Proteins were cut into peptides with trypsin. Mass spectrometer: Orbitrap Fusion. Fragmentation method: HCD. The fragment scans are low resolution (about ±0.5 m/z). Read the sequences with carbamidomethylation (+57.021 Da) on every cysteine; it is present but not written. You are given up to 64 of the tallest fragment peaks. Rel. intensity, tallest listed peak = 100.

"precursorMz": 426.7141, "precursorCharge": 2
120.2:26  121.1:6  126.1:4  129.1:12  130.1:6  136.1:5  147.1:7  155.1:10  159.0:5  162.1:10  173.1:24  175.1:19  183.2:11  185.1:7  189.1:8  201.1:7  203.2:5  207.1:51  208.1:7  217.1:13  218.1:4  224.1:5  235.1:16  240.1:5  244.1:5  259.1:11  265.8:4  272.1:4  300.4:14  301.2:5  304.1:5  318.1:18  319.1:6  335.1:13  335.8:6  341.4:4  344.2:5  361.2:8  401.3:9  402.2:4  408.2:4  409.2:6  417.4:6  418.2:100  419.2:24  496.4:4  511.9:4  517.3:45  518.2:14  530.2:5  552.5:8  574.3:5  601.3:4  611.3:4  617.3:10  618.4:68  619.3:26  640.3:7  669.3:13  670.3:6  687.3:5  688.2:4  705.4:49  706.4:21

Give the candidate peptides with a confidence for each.
#1 FSTVGGER, 99%

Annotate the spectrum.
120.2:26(n/a)  121.1:6(n/a)  126.1:4(n/a)  129.1:12(n/a)  130.1:6(n/a)  136.1:5(n/a)  147.1:7(n/a)  155.1:10(n/a)  159.0:5(n/a)  162.1:10(n/a)  173.1:24(n/a)  175.1:19(y1)  183.2:11(n/a)  185.1:7(n/a)  189.1:8(n/a)  201.1:7(n/a)  203.2:5(n/a)  207.1:51(a2)  208.1:7(n/a)  217.1:13(b2-H2O)  218.1:4(n/a)  224.1:5(n/a)  235.1:16(b2)  240.1:5(n/a)  244.1:5(n/a)  259.1:11(y5 2+)  265.8:4(n/a)  272.1:4(n/a)  300.4:14(n/a)  301.2:5(n/a)  304.1:5(y2)  318.1:18(b3-H2O)  319.1:6(n/a)  335.1:13(n/a)  335.8:6(n/a)  341.4:4(n/a)  344.2:5(n/a)  361.2:8(y3)  401.3:9(n/a)  402.2:4(n/a)  408.2:4(n/a)  409.2:6(n/a)  417.4:6(n/a)  418.2:100(y4)  419.2:24(y4 iso1)  496.4:4(n/a)  511.9:4(n/a)  517.3:45(y5)  518.2:14(y5 iso1)  530.2:5(n/a)  552.5:8(n/a)  574.3:5(n/a)  601.3:4(y6-NH3)  611.3:4(n/a)  617.3:10(n/a)  618.4:68(y6)  619.3:26(y6 iso1)  640.3:7(n/a)  669.3:13(n/a)  670.3:6(n/a)  687.3:5(y7-H2O)  688.2:4(n/a)  705.4:49(y7)  706.4:21(y7 iso1)

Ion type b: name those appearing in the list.
b2.